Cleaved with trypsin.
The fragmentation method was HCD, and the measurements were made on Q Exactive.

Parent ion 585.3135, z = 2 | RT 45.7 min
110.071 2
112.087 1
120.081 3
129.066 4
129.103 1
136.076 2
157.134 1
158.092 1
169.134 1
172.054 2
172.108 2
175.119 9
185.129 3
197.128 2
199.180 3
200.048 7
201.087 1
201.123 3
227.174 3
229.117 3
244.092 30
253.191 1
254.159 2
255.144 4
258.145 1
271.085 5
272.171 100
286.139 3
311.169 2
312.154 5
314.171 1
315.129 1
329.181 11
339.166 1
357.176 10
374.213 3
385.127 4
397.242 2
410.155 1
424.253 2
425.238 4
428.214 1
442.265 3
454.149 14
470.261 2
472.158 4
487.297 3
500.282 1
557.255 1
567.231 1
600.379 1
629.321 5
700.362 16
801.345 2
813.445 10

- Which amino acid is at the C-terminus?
  R (arginine).

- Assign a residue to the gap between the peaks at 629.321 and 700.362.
  The separation is 71.041, consistent with alanine (A) at residue mass 71.037.

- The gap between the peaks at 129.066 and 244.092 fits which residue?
  With a residue mass of 115.027, aspartate (D) matches the gap of 115.026.

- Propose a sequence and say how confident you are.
    AGDLLAEIDPR - 99%

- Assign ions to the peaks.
  y(1) 175.119
y(2) 272.171
y(4) 500.282
y(5) 629.321
y(6) 700.362
y(7) 813.445
b(2) 129.066
b(3) 244.092
b(4) 357.176
b(5) 470.261
y(1)-NH3 158.092
y(2)-H2O 254.159
y(2)-NH3 255.144
b(4)-H2O 339.166
a(4) 329.181
a(5) 442.265
internal LA-CO 157.134
internal LA 185.129
internal LL-CO 199.180
internal AE 201.087
internal DL-CO 201.123
internal LL 227.174
internal DL 229.117
internal GDL 286.139
internal LAE 314.171
imm R-NH3 112.087

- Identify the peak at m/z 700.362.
  At m/z 700.362 the ion is y(6), which denotes the last 6 residues (AEIDPR), charge 1+.

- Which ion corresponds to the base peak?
  Peak at m/z 272.171, assigned y(2): the last 2 residues (PR), charge 1+.

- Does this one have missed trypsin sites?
  None were missed.